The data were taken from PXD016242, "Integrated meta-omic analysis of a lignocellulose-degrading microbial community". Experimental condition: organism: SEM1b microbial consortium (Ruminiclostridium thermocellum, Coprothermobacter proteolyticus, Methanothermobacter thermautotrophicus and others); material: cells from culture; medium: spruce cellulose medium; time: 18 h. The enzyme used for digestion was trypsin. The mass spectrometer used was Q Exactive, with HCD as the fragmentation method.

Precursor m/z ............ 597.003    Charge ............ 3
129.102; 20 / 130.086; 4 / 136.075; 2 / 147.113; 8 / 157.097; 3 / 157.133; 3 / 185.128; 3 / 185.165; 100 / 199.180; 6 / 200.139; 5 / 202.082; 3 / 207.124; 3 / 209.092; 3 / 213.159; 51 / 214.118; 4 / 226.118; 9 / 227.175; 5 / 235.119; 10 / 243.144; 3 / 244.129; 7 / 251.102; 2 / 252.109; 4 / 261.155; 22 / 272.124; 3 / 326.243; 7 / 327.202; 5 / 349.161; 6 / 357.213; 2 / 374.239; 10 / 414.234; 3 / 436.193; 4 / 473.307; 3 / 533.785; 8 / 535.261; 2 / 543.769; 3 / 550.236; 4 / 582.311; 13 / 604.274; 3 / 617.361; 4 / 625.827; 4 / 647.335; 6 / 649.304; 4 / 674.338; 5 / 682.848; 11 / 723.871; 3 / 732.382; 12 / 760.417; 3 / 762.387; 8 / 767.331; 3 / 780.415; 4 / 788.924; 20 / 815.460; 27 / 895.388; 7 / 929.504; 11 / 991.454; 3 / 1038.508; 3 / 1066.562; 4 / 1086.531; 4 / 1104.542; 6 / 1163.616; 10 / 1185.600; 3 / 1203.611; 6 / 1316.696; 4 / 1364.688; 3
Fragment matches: 147.113 [y1] | 261.155 [y2] | 374.239 [y3] | 473.307 [y4] | 617.361 [y6] | 815.460 [y8] | 929.504 [y9] | 1066.562 [y10] | 533.785 [y10^2+] | 1163.616 [y11] | 582.311 [y11^2+] | 625.827 [y12^2+] | 1364.688 [y13] | 682.848 [y13^2+] | 732.382 [y14^2+] | 788.924 [y15^2+] | 213.159 [b2] | 326.243 [b3] | 1316.696 [b13] | 129.102 [y1-H2O] | 130.086 [y1-NH3] | 243.144 [y2-H2O] | 244.129 [y2-NH3] | 357.213 [y3-NH3] | 674.338 [y13-NH3^2+] | 723.871 [y14-NH3^2+] | 780.415 [y15-NH3^2+] | 185.165 [a2] | 199.180 [II-CO internal] | 202.082 [NS internal] | 207.124 [PH-CO internal] | 214.118 [VN internal] | 227.175 [II internal] | 235.119 [PH internal] | 252.109 [HN internal] | 327.202 [IVN internal] | 349.161 [PHN internal] | 414.234 [IVNS internal] | 436.193 [NSPH internal]
Proposed peptide: VIIVNSPHNPTGSVLNK
Confidence: high, 99%
Calculated mass: 1787.9894 Da
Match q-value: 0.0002
Source protein: Aminotransferase (COPRO5265_1194, B5Y9Q5)
Location: 167-183
Protein's organism: Coprothermobacter proteolyticus
Observed mass: 1787.987 Da